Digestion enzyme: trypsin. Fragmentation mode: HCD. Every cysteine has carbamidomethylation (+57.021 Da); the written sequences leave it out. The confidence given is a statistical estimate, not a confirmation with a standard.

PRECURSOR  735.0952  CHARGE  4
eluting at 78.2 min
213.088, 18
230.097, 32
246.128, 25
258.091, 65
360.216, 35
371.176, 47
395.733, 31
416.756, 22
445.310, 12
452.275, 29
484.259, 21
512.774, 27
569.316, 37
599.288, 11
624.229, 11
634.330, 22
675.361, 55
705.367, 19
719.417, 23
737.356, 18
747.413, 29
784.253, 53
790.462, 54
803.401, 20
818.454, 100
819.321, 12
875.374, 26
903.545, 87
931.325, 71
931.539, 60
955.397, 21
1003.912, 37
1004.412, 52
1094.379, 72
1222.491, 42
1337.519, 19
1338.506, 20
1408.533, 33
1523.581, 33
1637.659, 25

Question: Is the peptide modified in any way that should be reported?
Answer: No, none to report.

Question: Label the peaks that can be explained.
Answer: y4 624.229; y5 +C 784.253; y6 +F 931.325; y7 +Y 1094.379; y8 +K 1222.491; y9 +D 1337.519; y10 +A 1408.533; y11 +D 1523.581; y13²⁺ +LL 875.374; y14²⁺ +C 955.397; y15²⁺ +P 1003.912; b5 634.330; b6 +I 747.413; b7 +A 818.454; b8 +L 931.539; a6 719.417; a7 790.462; a8 903.545; int(PC-CO) 230.097; int(PC) 258.091; int(LPC) 371.176; int(LPCL) 484.259; int(PCLLD) 599.288; y15²⁺ M+1 1004.412

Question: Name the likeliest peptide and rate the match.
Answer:
* RKEYGIALPCLLDADKYFCECCR	0.99

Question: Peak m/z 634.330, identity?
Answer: The peak at m/z 634.330 is assigned to b5, which represents the first 5 residues (RKEYG), charge 1+.

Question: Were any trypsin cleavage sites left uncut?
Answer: The peptide has 3, after R1, K2 and K16.

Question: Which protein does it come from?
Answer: NEDD8 ultimate buster 1 (NUB1, Q9Y5A7), residues 249 to 271.

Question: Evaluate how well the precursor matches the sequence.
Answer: By calculation the m/z is 735.0933, which means an error of +2.6 ppm.